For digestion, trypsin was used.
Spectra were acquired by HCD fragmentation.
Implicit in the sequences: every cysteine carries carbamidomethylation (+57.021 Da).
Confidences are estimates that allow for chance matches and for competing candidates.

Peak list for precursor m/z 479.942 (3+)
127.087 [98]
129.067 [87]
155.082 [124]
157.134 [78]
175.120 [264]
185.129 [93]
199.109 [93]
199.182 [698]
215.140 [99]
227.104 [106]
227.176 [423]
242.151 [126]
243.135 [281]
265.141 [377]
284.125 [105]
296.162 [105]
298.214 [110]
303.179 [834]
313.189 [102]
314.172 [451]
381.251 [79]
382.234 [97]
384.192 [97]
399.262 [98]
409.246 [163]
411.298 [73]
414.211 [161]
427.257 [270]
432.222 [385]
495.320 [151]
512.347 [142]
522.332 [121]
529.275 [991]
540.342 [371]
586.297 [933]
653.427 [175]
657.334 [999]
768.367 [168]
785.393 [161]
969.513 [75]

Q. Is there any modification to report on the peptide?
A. Yes, it bears deamidation on Q4.

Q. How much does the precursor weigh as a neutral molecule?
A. 1436.804 Da, obtained as 3 × (m/z − 1.00728).

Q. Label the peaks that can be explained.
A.
  175.120 y1
  303.179 y3
  432.222 y4
  529.275 y5
  265.141 y5^2+
  586.297 y6
  657.334 y7
  785.393 y8
  969.513 y10
  227.176 b2
  540.342 b5
  653.427 b6
  414.211 y4-H2O
  768.367 y8-NH3
  384.192 y8-H2O^2+
  522.332 b5-H2O
  199.182 a2
  512.347 a5
  127.087 internal-GP-CO
  129.067 internal-AG
  155.082 internal-GP
  157.134 internal-AL-CO
  185.129 internal-AL
  199.109 internal-PE-CO
  215.140 internal-LQ(+0.98)-CO
  227.104 internal-PE
  242.151 internal-LQ
  243.135 internal-LQ(+0.98)
  284.125 internal-GPE
  313.189 internal-ALQ
  314.172 internal-LQ(+0.98)A
  427.257 internal-LLQ(+0.98)A

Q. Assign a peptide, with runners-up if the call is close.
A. LLLQ(+0.98)ALQAGPEGAR (confident)

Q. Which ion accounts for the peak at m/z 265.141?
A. Peak at m/z 265.141, assigned y5^2+: the last 5 residues (PEGAR), charge 2+.

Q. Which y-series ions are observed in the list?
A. y1, y3, y4, y5, y6, y7, y8 and y10.

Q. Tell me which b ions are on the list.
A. b2, b5 and b6.